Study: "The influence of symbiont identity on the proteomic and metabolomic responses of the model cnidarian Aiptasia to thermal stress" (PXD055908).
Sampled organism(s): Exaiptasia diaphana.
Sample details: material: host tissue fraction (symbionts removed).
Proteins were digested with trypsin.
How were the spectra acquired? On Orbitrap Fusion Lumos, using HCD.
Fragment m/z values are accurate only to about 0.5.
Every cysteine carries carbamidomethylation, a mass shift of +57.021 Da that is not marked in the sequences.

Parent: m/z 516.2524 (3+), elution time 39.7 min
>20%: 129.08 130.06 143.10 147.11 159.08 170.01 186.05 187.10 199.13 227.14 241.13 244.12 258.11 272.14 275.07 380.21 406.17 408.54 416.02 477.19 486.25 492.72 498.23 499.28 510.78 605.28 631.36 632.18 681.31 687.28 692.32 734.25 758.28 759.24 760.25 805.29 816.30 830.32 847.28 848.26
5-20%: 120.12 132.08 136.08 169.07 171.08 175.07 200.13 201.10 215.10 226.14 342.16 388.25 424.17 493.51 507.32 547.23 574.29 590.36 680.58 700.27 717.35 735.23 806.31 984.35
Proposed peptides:
1. WVNYHLEQAGSSR, 0.99
Modified residues: none
Precursor error: +1.9 ppm
Intensity explained: 34%
Backbone bonds with an ion: 10 of 12
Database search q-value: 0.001
From protein: Calponin-homology (CH) domain-containing protein (A0A913YPS9)
Taxon: Exaiptasia diaphana
Explained peaks: 175.07 y1 | 406.17 y4 | 477.19 y5 | 605.28 y6 | 734.25 y7 | 847.28 y8 | 424.17 y8²⁺ | 984.35 y9 | 492.72 y9²⁺ | 574.29 y10²⁺ | 631.36 y11²⁺ | 681.31 y12²⁺ | 700.27 b5 | 687.28 b12²⁺ | 244.12 y2-H2O | 258.11 a2 | 136.08 immonium Y | 159.08 immonium W | 735.23 y7 isotope | 848.26 y8 isotope